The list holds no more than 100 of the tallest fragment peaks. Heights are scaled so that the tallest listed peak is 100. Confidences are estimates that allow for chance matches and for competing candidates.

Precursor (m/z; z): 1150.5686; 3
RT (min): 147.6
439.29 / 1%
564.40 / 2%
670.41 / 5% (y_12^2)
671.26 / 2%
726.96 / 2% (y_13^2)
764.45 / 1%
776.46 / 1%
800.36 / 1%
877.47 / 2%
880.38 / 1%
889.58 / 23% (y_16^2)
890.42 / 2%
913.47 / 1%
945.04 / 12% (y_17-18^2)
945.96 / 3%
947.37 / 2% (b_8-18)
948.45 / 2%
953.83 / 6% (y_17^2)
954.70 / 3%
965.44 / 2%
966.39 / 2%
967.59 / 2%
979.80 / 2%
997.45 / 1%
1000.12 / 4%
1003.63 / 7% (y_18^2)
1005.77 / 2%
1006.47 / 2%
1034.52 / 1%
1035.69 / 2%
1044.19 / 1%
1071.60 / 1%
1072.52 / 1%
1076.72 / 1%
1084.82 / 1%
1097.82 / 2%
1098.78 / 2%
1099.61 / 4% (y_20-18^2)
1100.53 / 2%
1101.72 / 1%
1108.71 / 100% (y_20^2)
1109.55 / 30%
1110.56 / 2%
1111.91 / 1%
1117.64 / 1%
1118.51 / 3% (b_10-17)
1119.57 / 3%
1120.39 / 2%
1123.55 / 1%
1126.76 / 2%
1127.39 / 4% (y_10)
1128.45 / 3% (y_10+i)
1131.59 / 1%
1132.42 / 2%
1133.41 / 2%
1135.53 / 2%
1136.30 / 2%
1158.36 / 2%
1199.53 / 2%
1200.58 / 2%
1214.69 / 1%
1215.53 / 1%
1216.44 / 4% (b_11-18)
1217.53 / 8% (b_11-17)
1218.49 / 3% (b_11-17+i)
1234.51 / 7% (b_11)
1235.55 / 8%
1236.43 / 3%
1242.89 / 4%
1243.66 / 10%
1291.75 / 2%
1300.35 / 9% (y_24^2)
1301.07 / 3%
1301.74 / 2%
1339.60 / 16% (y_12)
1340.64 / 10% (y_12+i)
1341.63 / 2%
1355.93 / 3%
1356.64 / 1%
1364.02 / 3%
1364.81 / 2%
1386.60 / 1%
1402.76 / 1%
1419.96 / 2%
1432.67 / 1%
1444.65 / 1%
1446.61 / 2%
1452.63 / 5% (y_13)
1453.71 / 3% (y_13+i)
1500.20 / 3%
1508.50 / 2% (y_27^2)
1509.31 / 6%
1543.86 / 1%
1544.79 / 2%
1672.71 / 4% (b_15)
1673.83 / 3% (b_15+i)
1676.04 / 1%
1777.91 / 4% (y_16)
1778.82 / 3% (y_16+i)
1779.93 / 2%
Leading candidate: YASIC[+57.0215]QQNGLVPIVEPEVLPDGEHDLETAQK
How sure: confident
Explained intensity: 58%
Residues whose order the peaks leave open: Y1-I4, C5-Q7, N8-V11, P12-I13, P16-V18, P20-D21, G22-K31

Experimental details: The sample was prepared from Magallana gigas. The sample: material: gill mitochondria; extract: phosphoprotein-enriched mitochondrial proteins. Digestion of the proteins employed trypsin. The spectra were recorded with CID fragmentation. MS2 resolution: low (0.5 m/z tolerance).